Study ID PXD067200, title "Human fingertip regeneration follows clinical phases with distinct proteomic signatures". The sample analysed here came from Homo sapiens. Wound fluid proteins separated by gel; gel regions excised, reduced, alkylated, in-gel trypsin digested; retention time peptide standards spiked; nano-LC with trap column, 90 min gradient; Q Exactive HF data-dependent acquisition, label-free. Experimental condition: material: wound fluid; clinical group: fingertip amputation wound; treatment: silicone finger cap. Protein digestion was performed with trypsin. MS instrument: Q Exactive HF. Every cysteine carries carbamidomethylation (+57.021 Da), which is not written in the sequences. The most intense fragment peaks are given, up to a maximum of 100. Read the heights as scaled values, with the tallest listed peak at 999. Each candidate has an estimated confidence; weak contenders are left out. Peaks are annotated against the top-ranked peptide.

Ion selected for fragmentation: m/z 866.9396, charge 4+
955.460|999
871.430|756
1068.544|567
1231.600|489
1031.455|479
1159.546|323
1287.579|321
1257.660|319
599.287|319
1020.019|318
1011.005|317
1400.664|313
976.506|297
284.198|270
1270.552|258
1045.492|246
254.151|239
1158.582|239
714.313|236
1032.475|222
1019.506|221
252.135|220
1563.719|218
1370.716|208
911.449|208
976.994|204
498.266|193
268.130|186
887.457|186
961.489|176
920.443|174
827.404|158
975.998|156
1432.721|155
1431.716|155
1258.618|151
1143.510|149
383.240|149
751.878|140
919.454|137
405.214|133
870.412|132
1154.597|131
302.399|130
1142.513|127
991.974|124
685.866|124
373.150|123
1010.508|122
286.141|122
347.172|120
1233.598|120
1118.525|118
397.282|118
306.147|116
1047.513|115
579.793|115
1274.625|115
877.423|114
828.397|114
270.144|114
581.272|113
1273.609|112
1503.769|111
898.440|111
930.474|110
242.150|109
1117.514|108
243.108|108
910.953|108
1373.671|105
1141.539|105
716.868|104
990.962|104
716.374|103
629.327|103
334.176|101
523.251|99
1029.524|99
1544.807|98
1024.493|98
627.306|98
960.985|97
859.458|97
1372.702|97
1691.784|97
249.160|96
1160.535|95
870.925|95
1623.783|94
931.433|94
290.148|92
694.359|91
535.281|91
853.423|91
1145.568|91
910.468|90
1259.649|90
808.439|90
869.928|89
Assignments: 383.24 [y3]; 498.27 [y4]; 627.31 [y5]; 871.43 [y7]; 1031.46 [y8]; 1287.58 [y10]; 1400.66 [y11]; 1563.72 [y12]; 1691.78 [y13]; 955.46 [y15++]; 990.96 [y16++]; 1047.51 [y17++]; 286.14 [b3]; 1159.55 [b10]; 1258.62 [b11]; 887.46 [b16++]; 853.42 [y7-H2O]; 1142.51 [y9-NH3]; 1270.55 [y10-NH3]; 268.13 [b3-H2O]; 1141.54 [b10-H2O]; 284.20 [internal ALV]; 290.15 [internal AFA]; 347.17 [internal FAQ]; 397.28 [internal ALVL]; 405.21 [internal QYL]; 1143.51 [y9-NH3 isotope]
Possible peptides:
- DLGEENFK[Acetyl]ALVLIAFAQYLQQCPFEDHVK [toss-up, 60%]
- [Acetyl]-DLGEENFKALVLIAFAQYLQQCPFEDHVK [long shot, 20%]
- other [long shot, 20%]